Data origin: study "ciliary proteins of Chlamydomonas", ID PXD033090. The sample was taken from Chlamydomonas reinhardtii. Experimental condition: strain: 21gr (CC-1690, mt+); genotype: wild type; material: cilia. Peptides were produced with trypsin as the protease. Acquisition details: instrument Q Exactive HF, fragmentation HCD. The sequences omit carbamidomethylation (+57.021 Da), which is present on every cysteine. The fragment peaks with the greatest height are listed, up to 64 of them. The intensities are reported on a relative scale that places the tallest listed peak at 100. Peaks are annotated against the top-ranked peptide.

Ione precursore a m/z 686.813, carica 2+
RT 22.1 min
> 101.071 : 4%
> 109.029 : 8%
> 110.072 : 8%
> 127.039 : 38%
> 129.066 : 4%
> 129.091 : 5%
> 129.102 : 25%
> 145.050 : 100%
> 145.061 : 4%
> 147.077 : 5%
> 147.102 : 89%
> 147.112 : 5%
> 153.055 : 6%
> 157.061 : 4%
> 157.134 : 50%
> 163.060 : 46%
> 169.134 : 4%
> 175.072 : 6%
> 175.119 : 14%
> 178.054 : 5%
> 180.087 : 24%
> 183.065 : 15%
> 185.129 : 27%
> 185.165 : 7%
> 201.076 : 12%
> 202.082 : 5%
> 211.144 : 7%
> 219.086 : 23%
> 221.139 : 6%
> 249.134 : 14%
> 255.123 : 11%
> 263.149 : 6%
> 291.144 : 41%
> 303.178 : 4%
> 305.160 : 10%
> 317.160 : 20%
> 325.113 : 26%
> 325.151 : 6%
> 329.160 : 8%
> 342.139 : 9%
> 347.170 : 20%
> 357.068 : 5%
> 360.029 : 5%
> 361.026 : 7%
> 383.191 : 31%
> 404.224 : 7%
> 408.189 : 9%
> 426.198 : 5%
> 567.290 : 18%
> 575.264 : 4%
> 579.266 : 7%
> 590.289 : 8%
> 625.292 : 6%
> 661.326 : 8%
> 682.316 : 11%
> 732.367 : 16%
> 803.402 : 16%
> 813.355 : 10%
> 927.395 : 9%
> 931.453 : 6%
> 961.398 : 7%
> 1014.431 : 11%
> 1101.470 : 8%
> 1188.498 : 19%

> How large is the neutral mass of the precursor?
M = (m/z − 1.00728) × 2 = 1371.611 Da.

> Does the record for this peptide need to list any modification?
No modifications to list.

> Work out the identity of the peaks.
101.071 -> imm Q | 157.134 -> a2 | 175.119 -> y1 | 185.129 -> b2 | 303.178 -> y2 | 404.224 -> y3 | 567.290 -> y4 | 682.316 -> y5 | 813.355 -> y6 | 927.395 -> y7 | 1014.431 -> y8 | 1101.470 -> y9 | 1188.498 -> y10

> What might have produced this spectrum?
1. ALSSSNMDYTQR - confident
Likely co-fragmented peptide: QAAATQAAASEGAAR [z=2] - 590.289 -> y6 | 661.326 -> y7 | 732.367 -> y8 | 803.402 -> y9